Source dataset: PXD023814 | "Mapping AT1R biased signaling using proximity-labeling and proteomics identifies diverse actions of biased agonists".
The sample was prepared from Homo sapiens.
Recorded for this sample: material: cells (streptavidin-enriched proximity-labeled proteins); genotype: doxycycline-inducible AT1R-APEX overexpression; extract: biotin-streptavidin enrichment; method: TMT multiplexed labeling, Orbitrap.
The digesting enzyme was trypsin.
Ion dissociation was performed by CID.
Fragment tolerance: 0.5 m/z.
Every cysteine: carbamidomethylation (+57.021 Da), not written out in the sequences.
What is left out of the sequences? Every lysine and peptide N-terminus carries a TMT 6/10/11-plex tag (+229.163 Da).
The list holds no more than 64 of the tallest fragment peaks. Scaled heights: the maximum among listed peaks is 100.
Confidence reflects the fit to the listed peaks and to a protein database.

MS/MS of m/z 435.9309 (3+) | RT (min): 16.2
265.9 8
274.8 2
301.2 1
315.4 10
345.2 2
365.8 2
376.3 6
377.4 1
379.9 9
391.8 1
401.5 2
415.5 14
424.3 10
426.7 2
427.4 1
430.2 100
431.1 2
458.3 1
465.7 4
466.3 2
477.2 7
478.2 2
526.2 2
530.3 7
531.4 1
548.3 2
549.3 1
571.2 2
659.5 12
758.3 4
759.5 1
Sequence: NLSDVATK
Posterior probability: 95%
Alternatives: none
Elemental formula: C51[13C]8H102N12[15N]2O18; Theoretical neutral mass: 1304.7706 Da; Precursor error: +0.2 ppm; Intensity explained: 82%; Cleavages seen: 4 of 7; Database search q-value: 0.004; Protein's organism: Homo sapiens; Observed mass: 1304.771 Da; Residues whose order the peaks leave open: N1-D4
Peak annotations: y4-18^2+ at 315.4, y1 at 376.3, y1 13C at 377.4, b5^2+ at 379.9, b6^2+ at 415.5, precursor-18^3+ at 430.2, b7^2+ at 465.7, y2 at 477.2, y2 13C at 478.2, b3-18 at 526.2, y3-18 at 530.3, y3-18 13C at 531.4, y3 at 548.3, b4 at 659.5, b5 at 758.3, b5 13C at 759.5